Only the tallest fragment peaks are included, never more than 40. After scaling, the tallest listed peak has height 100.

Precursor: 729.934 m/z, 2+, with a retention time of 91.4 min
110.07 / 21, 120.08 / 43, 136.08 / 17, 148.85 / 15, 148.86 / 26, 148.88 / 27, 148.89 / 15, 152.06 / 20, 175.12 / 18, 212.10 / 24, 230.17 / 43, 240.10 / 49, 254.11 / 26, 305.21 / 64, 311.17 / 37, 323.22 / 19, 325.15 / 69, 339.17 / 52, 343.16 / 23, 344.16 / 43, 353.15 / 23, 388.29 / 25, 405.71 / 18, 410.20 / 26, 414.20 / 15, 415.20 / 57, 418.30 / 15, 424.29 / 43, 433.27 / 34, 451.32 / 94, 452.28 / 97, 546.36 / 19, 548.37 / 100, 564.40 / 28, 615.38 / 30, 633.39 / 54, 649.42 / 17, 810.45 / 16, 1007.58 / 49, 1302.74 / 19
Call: (tmtpro)-FPFNTPK(tmtpro)
Confidence in the match: 99%
Mods: a TMTpro tag on the N-terminus and a TMTpro tag on K7
Chemical formula: C58[13C]14H109N11[15N]4O16
Explained intensity: 37%
Cleavages seen: 4 of 6
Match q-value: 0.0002
Ion assignments: 548.37 -> y2; 452.28 -> b1; 451.32 -> y1; 305.21 -> tag ion; 1007.58 -> y6; 120.08 -> immonium F; 424.29 -> a1; 649.42 -> y3; 810.45 -> b4

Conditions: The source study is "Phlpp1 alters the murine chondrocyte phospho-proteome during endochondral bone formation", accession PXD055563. Sample organism: Mus musculus. Protein cleavage by trypsin. The instrument was Orbitrap Fusion Lumos.